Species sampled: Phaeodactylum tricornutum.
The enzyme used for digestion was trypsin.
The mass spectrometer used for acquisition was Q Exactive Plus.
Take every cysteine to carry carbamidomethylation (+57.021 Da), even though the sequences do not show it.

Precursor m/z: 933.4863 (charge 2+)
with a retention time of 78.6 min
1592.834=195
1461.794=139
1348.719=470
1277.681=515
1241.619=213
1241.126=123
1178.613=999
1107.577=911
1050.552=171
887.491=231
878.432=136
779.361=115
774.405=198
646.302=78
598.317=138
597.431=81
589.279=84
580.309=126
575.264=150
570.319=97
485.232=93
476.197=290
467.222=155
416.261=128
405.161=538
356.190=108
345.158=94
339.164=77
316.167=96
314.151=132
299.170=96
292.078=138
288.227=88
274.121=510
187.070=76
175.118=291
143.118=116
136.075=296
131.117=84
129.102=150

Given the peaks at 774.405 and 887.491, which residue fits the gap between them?
The separation is 113.086, consistent with leucine or isoleucine (L/I) at residue mass 113.084.

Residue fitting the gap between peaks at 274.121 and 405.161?
Subtraction gives 131.040, which matches the residue mass of methionine (M) (131.040).

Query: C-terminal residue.
Arginine (R).

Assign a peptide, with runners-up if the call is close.
  ICMLAVAGYLTQEAGIR (99%)

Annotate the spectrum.
Y immonium = 136.075 | y1 = 175.118 | b2 = 274.121 | internal-CM = 292.078 | internal-AVAG = 299.170 | internal-MLA = 316.167 | b3 = 405.161 | y4 = 416.261 | internal-CMLA = 476.197 | b5 = 589.279 | y7 = 774.405 | y8 = 887.491 | y9 = 1050.552 | y10 = 1107.577 | y11 = 1178.613 | y12 = 1277.681 | y13 = 1348.719 | y14 = 1461.794 | y15 = 1592.834